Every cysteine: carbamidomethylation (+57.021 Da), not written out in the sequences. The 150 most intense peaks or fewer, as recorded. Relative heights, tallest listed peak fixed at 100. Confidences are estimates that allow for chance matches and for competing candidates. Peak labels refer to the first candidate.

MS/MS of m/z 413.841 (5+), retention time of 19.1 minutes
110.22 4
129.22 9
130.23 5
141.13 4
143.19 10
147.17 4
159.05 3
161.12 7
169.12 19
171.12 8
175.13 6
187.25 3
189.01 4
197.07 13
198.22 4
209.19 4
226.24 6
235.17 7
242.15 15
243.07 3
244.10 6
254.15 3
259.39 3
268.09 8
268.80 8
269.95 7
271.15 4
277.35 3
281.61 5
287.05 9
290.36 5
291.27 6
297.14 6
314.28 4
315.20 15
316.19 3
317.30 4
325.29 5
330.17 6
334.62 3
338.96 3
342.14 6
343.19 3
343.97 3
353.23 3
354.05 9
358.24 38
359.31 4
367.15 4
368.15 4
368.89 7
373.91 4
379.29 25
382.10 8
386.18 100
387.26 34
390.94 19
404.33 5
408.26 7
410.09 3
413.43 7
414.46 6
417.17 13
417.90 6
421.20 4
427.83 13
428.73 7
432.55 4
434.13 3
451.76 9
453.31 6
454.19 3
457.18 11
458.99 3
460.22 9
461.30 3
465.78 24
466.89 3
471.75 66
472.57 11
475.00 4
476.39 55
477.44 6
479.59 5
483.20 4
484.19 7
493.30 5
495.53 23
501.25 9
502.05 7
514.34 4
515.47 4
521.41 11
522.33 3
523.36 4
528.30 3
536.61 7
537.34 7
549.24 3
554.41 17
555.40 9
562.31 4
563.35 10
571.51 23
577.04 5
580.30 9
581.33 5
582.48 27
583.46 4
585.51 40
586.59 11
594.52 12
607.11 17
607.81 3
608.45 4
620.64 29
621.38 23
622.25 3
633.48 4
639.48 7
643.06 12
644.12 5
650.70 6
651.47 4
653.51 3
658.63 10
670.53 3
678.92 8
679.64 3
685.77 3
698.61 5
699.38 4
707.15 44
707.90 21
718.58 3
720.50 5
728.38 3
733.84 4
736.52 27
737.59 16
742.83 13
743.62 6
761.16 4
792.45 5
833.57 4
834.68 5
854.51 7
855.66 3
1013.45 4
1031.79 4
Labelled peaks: 147.17 -> y1 +K, 244.10 -> y2 +P, 639.48 -> y6, 736.52 -> y7 +P, 833.57 -> y8 +P, 594.52 -> y11(2+) +RPT, 658.63 -> y12(2+) +Q, 707.15 -> y13(2+) +P, 471.75 -> y13(3+), 742.83 -> y14(2+) +A, 495.53 -> y14(3+), 386.18 -> b4, 483.20 -> b5 +P, 242.15 -> b5(2+), 582.48 -> b6 +V, 476.39 -> b14(3+), 621.38 -> y6-H2O, 585.51 -> y11-H2O(2+), 197.07 -> b2-NH3, 358.24 -> a4, 129.22 -> a1 or y1-H2O, 315.20 -> y3 or b3, 387.26 -> b4 iso1, 583.46 -> b6 iso1, 622.25 -> y6-H2O iso1, 737.59 -> y7 iso1
Suggested sequence: RGTAPVAPQRPTPPARPAPK
Certainty: almost certain, 98%
PTMs: none; Monoisotopic mass: 2064.1705 Da; Share of listed intensity explained: 43%; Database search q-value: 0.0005; Source protein: Protein translocase subunit SecE (secE, B7KN24)

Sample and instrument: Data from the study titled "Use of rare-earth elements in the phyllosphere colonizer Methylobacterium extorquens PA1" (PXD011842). Sample source (organism): Methylorubrum extorquens PA1. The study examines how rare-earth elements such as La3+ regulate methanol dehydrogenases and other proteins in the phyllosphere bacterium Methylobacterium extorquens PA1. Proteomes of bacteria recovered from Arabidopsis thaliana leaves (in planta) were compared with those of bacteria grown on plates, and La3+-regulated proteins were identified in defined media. The sample: strain: PA1; material: bacterial cells. For digestion, trypsin was used. These are HCD spectra acquired on Orbitrap Fusion. Expect fragment mass errors of up to 0.5 m/z.